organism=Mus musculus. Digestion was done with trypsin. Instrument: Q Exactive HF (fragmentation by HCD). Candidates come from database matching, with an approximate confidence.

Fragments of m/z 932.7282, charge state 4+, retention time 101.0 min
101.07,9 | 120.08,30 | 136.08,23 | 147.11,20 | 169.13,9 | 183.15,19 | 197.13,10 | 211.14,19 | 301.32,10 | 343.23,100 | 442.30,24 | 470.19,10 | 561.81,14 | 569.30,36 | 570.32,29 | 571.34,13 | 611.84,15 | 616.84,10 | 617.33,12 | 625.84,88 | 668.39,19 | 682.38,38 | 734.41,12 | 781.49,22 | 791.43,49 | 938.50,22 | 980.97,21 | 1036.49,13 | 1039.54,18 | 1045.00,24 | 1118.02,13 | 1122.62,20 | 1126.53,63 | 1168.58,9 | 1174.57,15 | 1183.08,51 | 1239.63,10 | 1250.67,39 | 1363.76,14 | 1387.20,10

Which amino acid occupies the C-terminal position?
Lysine [K].

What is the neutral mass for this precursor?
It comes to 3726.884 Da, via (m/z − 1.00728) × 4.

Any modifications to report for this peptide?
No.

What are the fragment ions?
147.11: y1 +K | 343.23: y3 +PV | 442.30: y4 +V | 571.34: y5 +E | 734.41: y6 +Y | 791.43: y7 +G | 938.50: y8 +F | 1039.54: y9 +T | 1168.58: y10 +E | 980.97: y16++ | 1045.00: y17++ +Q | 1126.53: y18++ +Y | 1183.08: y19++ +L | 211.14: b2 +LP | 781.49: b7 | 1122.62: b10 +PED | 561.81: b10++ | 1250.67: b11 +Q | 625.84: b11++ | 1363.76: b12 +I | 682.38: b12++ | 1036.49: y17-NH3++ | 1118.02: y18-NH3++ | 1174.57: y19-NH3++ | 616.84: b11-H2O++ | 1387.20: b23-NH3++ | 183.15: a2 | 169.13: int(VP-CO) | 197.13: int(VP) | 470.19: int(PEDQ) | 101.07: imm. Q | 120.08: imm. F | 136.08: imm. Y | 617.33: b11-H2O++ isotope

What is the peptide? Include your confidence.
LPILRSTPEDQILYQTERYNEETFGYEVPVK
Match confidence: near certain, 99%

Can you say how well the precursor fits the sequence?
Theory gives m/z 932.7268; the error is then +1.5 ppm.